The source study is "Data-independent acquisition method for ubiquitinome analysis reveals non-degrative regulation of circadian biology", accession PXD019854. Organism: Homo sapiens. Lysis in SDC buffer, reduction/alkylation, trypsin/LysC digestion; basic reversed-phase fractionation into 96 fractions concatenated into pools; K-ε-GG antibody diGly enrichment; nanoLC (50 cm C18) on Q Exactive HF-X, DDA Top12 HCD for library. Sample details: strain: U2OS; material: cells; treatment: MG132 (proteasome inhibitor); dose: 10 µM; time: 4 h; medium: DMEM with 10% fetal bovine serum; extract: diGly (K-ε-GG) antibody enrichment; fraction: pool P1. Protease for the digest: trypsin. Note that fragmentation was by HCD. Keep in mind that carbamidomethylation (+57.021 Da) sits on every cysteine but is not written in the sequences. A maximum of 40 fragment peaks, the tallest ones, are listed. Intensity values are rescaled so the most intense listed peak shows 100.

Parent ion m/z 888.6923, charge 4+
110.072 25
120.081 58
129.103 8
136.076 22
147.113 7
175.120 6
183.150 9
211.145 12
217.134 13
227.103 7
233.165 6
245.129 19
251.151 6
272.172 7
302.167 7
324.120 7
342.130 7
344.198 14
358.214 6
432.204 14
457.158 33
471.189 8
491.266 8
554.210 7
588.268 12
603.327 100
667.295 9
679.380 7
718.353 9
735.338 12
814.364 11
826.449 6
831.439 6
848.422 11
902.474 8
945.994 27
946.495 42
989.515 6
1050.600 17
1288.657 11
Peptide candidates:
1. EDPFVFIPEDDPLFPPIEK[GG]FYALDPSFPR: probable, 90%
Modifications: a diglycine remnant of ubiquitin on K19 | Chemical formula: C171H239N35O48 | Precursor error: +1.8 ppm | Explained intensity: 80% | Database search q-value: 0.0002 | From protein: RNA cytosine C(5)-methyltransferase NSUN2 (NSUN2, Q08J23) | Taxon: Homo sapiens | Precursor neutral mass: 3550.740 Da | Stretches of unproven order: E1-P3, F4-V5, P8-F14, P15-Y21, P25-F27
Peak labels:
m/z 175.120: y1
m/z 272.172: y2
m/z 603.327: y5
m/z 302.167: y5^2
m/z 718.353: y6
m/z 831.439: y7
m/z 902.474: y8
m/z 945.994: y15^2
m/z 342.130: b3
m/z 588.268: b5
m/z 735.338: b6
m/z 848.422: b7
m/z 245.129: y4-17^2
m/z 324.120: b3-18
m/z 471.189: b4-18
m/z 183.150: internal-IP-28
m/z 211.145: internal-IP
m/z 227.103: internal-PE
m/z 344.198: internal-PFV
m/z 358.214: internal-FIP
m/z 457.158: internal-PEDD
m/z 491.266: internal-PFVF
m/z 554.210: internal-PEDDP
m/z 667.295: internal-PEDDPL
m/z 679.380: internal-PPIEK[GG]
m/z 826.449: internal-PPIEK[GG]F
m/z 120.081: Imm-F
m/z 136.076: Imm-Y
m/z 946.495: y15^2 M+1